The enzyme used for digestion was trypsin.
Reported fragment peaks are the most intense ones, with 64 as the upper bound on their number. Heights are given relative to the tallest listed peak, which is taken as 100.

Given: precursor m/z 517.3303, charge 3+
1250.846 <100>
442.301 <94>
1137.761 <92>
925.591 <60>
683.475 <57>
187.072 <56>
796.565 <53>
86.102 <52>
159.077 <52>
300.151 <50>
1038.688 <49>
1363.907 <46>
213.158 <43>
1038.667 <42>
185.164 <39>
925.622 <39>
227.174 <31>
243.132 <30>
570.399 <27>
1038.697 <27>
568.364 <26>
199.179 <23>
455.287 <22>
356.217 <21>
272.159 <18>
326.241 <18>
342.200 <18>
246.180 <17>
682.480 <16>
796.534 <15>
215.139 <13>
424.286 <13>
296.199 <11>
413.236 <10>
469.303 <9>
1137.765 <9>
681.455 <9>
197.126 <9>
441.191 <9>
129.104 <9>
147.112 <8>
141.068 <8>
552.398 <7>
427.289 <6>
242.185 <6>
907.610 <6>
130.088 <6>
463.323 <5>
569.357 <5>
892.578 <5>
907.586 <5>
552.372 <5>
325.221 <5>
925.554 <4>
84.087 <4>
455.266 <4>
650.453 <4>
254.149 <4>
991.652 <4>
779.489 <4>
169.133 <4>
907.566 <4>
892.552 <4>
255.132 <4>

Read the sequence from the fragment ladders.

The precursor ion (m/z 517.3303, charge 3+) has a neutral mass of 1548.969 Da.

Here is the y series, read from the C-terminus and starting from water plus a proton (19.018):
y1 147.112: +128.094 = K
y2 246.180: +99.068 = V
y4 442.301: +196.121 = tentatively P + V, order unknown
y5 570.399: +128.098 = K
y6 683.475: +113.076 = L/I
y7 796.565: +113.090 = L/I
y8 925.622: +129.057 = E
y9 1038.688: +113.066 = L/I
y10 1137.761: +99.073 = V
y11 1250.846: +113.085 = L/I
Gap between the last y ion and the whole peptide (MH+): 299.13 = residues not identified by this step

b ladder (N-terminus first), start = proton (1.007):
b(n) 187.072: +186.065 = tentatively W, or A + D, or E + G, order unknown
b(n) 300.151: +113.079 = L/I
b(n) 413.236: +113.085 = L/I

Combined: (186.065 Da)LLVLELLK(196.121 Da)VK. These steps give only the mass of each gap. L is written for L/I.

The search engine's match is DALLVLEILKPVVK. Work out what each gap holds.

186.065: DA, 186.064 by calculation
196.121: PV, 196.121 by calculation
The whole peptide comes to 1548.985 Da, against 1548.969 measured.

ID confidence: 99%
Peak labels: 147.112 y1+ +K, 246.180 y2+ +V, 442.301 y4+ +PV, 570.399 y5+ +K, 683.475 y6+ +L, 796.565 y7+ +I, 925.622 y8+ +E, 1038.688 y9+ +L, 1137.761 y10+ +V, 1250.846 y11+ +L, 1363.907 y12+ +L, 682.480 y12++, 187.072 b2+ +DA, 300.151 b3+ +L, 413.236 b4+ +L, 130.088 y1-NH3+, 907.586 y8-H2O+, 159.077 a2+, 272.159 a3+, 169.133 int. PV-CO, 185.164 int. LV-CO, 197.126 int. PV, 199.179 int. LL-CO, 213.158 int. LV, 215.139 int. LE-CO, 227.174 int. LL, 242.185 int. LK, 243.132 int. LE, 296.199 int. PVV, 325.221 int. KPV, 326.241 int. LLV, 342.200 int. VLE, 356.217 int. LEI, 455.287 int. LVLE, 469.303 int. LEIL